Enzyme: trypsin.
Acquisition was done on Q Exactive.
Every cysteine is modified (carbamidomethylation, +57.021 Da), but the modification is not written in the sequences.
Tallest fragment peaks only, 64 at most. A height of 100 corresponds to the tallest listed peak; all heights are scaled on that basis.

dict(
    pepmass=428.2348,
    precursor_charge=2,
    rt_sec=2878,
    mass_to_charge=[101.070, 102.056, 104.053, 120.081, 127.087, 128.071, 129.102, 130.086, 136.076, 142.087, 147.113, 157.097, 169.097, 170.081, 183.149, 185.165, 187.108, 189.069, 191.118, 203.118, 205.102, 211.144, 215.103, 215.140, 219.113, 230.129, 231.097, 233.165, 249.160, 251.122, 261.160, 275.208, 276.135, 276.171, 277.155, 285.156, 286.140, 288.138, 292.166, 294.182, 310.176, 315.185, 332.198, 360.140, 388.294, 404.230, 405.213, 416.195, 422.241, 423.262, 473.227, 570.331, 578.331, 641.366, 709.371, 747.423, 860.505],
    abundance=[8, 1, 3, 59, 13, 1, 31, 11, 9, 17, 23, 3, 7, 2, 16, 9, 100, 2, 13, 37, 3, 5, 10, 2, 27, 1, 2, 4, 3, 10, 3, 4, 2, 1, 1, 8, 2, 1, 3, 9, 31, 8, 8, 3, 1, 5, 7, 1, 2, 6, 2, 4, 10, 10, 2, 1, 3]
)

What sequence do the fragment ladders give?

Precursor m/z 428.2348 at 2+ works out to 854.455 Da neutral mass.

y ladder (C-terminus first), start = water + proton (19.018):
y1 147.113: +128.095 = K
y2 310.176: +163.063 = Y
y3 423.262: +113.086 = L/I
y4 570.331: +147.069 = F
y5 641.366: +71.035 = A
Beyond the last y ion, up to the whole peptide (MH+): 214.10 = a gap that may be D + V (this step gives no order)

b series, N-terminal end first, starting from the mass of a proton (1.007):
b2 215.103: +214.096 = a gap that may be D + V (this step gives no order)
b3 286.140: +71.037 = A

These singly charged ions give only part of the sequence: (214.096 Da)AFLYK. Each L may be isoleucine.

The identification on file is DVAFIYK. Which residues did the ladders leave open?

The gap of 214.096 is DV, calculated 214.095.
Total: 854.454 Da calculated, 854.455 Da from the precursor.

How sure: confident
Annotation: imm(F) at 120.081, y1-H2O+ at 129.102, y1-NH3+ at 130.086, imm(Y) at 136.076, y1+ at 147.113, a2+ at 187.108, internal-AF-CO at 191.118, b2+ at 215.103, internal-AF at 219.113, internal-FI-CO at 233.165, internal-FI at 261.160, y4-NH3++ at 277.155, b3+ at 286.140, y2-H2O+ at 292.166, y2+ at 310.176, internal-AFI at 332.198, y3+ at 423.262, y4+ at 570.331, y5+ at 641.366